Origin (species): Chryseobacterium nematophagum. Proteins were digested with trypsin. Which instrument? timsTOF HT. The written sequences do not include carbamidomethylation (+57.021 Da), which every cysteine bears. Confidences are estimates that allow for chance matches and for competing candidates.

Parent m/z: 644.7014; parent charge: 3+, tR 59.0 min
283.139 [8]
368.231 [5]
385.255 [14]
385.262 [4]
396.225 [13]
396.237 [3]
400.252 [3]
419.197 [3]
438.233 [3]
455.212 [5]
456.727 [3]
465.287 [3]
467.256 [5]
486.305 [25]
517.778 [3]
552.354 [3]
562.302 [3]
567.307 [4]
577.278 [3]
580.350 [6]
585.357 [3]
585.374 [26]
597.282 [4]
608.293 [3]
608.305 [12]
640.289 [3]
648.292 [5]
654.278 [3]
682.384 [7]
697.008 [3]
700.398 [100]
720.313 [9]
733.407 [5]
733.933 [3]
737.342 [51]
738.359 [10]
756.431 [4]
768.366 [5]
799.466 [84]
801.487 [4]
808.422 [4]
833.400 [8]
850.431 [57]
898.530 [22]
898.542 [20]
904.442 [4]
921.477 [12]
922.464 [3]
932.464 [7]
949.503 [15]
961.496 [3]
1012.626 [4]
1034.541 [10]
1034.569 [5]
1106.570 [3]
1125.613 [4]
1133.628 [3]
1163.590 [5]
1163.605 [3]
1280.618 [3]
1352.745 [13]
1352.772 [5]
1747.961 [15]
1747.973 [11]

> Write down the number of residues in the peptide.
18 amino acid residues.

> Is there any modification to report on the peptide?
No, none.

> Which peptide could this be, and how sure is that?
AIPANLPDEIVVDVTPLR
Certainty: confident

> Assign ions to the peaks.
- 283.139: internal PAN
- 368.231: y3-NH3
- 385.255: y3
- 396.225: internal IPAN
- 455.212: internal LPDE
- 467.256: b5
- 486.305: y4
- 552.354: a6
- 580.350: b6
- 585.374: y5
- 608.305: internal PANLPD
- 682.384: y6-H2O
- 700.398: y6
- 733.407: y13^2
- 799.466: y7
- 898.530: y8
- 904.442: b9-NH3
- 921.477: b9
- 1034.541: b10
- 1133.628: b11
- 1352.745: y12
- 1747.961: y16

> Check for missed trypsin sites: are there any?
Zero.

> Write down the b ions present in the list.
b5, b6, b9, b10 and b11.